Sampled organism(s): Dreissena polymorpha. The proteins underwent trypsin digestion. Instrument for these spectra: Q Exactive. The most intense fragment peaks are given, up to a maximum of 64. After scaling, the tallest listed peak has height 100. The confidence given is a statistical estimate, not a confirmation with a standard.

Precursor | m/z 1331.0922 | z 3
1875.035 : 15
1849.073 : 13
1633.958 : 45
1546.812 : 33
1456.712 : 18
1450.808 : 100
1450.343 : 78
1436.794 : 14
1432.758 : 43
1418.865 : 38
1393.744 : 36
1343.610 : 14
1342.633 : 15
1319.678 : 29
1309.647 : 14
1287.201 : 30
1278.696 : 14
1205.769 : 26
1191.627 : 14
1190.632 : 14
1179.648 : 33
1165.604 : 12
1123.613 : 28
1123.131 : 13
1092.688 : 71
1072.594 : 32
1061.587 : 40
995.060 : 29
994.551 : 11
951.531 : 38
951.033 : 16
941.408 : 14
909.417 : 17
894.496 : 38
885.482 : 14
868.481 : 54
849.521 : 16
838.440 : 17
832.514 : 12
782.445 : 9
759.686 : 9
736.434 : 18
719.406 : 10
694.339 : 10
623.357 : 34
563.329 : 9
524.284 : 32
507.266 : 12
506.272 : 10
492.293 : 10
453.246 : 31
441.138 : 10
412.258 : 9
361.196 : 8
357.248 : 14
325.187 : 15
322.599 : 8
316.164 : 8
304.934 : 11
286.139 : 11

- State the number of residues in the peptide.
  Peptide length = 37 residues.

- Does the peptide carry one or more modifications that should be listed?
  None to report.

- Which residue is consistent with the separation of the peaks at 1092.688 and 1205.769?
  Gap 113.081: leucine or isoleucine (L/I), residue mass 113.084.

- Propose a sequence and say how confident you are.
  HLQLAIRNDEELNKLLSGVTISQGGVLPNIQAVLLPK (0.99)

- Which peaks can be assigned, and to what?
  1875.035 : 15 n/a
1849.073 : 13 n/a
1633.958 : 45 y16
1546.812 : 33 b13
1456.712 : 18 n/a
1450.808 : 100 n/a
1450.343 : 78 n/a
1436.794 : 14 n/a
1432.758 : 43 b12
1418.865 : 38 y14
1393.744 : 36 b26²⁺
1343.610 : 14 n/a
1342.633 : 15 n/a
1319.678 : 29 b11
1309.647 : 14 n/a
1287.201 : 30 b23²⁺
1278.696 : 14 b23-NH3²⁺
1205.769 : 26 y11
1191.627 : 14 b10+i
1190.632 : 14 b10
1179.648 : 33 b21²⁺
1165.604 : 12 n/a
1123.613 : 28 n/a
1123.131 : 13 b20²⁺
1092.688 : 71 y10
1072.594 : 32 b19²⁺
1061.587 : 40 b9
995.060 : 29 n/a
994.551 : 11 b17²⁺
951.531 : 38 n/a
951.033 : 16 b16²⁺
941.408 : 14 n/a
909.417 : 17 n/a
894.496 : 38 b15²⁺
885.482 : 14 b15-H2O²⁺
868.481 : 54 n/a
849.521 : 16 n/a
838.440 : 17 n/a
832.514 : 12 b7
782.445 : 9 n/a
759.686 : 9 n/a
736.434 : 18 n/a
719.406 : 10 n/a
694.339 : 10 n/a
623.357 : 34 n/a
563.329 : 9 b5
524.284 : 32 int. PNIQA
507.266 : 12 n/a
506.272 : 10 n/a
492.293 : 10 b4
453.246 : 31 int. PNIQ
441.138 : 10 n/a
412.258 : 9 int. IQAV
361.196 : 8 b3-H2O
357.248 : 14 y3
325.187 : 15 int. LPN
322.599 : 8 n/a
316.164 : 8 n/a
304.934 : 11 n/a
286.139 : 11 n/a

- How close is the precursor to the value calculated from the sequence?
  From the calculated m/z, 1331.0949, an error of -2.1 ppm follows.

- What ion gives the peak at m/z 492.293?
  Assignment for m/z 492.293: b4, i.e. the first 4 residues (HLQL), charge 1+.

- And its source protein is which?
  Histone H2A (DPMN_141192, A0A9D4G971), residues 82 to 118.